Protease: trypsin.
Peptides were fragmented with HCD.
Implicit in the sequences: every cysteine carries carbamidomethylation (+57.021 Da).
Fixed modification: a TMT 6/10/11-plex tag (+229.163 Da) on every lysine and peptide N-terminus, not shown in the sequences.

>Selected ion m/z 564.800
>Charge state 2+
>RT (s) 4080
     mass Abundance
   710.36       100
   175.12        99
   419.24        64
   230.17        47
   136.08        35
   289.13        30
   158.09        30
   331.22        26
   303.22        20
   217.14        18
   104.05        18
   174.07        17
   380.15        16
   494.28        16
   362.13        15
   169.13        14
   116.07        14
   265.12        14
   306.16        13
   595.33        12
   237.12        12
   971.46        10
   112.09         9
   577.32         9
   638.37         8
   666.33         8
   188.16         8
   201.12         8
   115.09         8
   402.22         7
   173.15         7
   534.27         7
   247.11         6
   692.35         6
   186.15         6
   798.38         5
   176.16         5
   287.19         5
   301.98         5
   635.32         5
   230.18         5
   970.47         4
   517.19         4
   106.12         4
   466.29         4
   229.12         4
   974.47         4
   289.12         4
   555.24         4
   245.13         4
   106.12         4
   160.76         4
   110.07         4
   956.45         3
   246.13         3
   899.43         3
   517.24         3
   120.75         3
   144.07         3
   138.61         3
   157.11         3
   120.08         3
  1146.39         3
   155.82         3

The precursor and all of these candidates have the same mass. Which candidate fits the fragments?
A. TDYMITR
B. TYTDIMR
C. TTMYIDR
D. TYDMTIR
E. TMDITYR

TYTDIMR (B). Matched b and y ions by option: 3 for A, 10 for B, 3 for C, 5 for D and 3 for E.

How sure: firm
Labelled peaks:
- 175.12: y1
- 306.16: y2
- 419.24: y3
- 534.27: y4
- 635.32: y5
- 798.38: y6
- 331.22: b1
- 494.28: b2
- 595.33: b3
- 710.36: b4
- 157.11: y1-H2O
- 158.09: y1-NH3
- 289.13: y2-NH3
- 402.22: y3-NH3
- 517.24: y4-NH3
- 577.32: b3-H2O
- 692.35: b4-H2O
- 303.22: a1
- 466.29: a2
- 201.12: int. DI-CO
- 217.14: int. IM-CO
- 229.12: int. DI
- 237.12: int. YT-CO
- 245.13: int. IM
- 247.11: int. YT-H2O
- 265.12: int. YT
- 362.13: int. YTD-H2O
- 380.15: int. YTD
- 104.05: Imm-M
- 112.09: Imm-R-NH3
- 136.08: Imm-Y
- 230.17: whole tag